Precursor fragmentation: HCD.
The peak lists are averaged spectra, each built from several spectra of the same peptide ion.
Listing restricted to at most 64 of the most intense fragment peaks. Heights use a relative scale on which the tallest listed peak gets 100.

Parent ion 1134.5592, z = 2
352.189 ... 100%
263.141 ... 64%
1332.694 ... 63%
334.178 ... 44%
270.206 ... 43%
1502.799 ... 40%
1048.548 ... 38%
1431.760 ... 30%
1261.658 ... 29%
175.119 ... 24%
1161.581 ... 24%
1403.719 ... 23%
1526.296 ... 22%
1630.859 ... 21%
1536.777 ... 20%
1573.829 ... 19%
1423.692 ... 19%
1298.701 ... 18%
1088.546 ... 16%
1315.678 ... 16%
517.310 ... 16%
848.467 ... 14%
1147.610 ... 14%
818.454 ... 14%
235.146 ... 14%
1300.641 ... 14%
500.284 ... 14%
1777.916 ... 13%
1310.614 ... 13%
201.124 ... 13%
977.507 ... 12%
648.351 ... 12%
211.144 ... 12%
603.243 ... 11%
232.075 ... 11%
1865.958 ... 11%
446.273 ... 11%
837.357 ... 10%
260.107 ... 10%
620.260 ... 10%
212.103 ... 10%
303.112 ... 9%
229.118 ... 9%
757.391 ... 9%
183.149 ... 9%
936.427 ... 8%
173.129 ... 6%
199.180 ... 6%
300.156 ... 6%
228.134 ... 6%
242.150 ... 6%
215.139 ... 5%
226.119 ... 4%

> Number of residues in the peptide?
The peptide is 22 residues long.

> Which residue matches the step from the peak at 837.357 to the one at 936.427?
With a residue mass of 99.068, valine (V) matches the gap of 99.070.

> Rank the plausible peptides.
* AC(cam)ATSFQAVANVAESLMAGTIR [99%]

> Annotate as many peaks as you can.
y13 at 1332.69, y15 at 1502.80, y10 at 1048.55, y14 at 1431.76, y12 at 1261.66, y1 at 175.12, y16 at 1630.86, y13-NH3 at 1315.68, y5 at 517.31, y8 at 848.47, y11 at 1147.61, y5-NH3 at 500.28, y17 at 1777.92, int SL at 201.12, y9 at 977.51, y6 at 648.35, b2 at 232.08, y4 at 446.27, b8 at 837.36, int MAG at 260.11, b3 at 303.11, b9 at 936.43, int SL-CO at 173.13, int VAE at 300.16, int AVA at 242.15, int TI at 215.14

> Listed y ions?
y1, y4, y5, y6, y8, y9, y10, y11, y12, y13, y14, y15, y16 and y17.

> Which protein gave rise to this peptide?
3-ketoacyl-CoA thiolase FadI (fadI, P76503), residues 98 to 119.

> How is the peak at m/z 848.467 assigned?
The peak at m/z 848.467 comes from y8, that is, the last 8 residues (SLMAGTIR), charge 1+.

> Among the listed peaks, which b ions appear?
b2, b3, b8 and b9.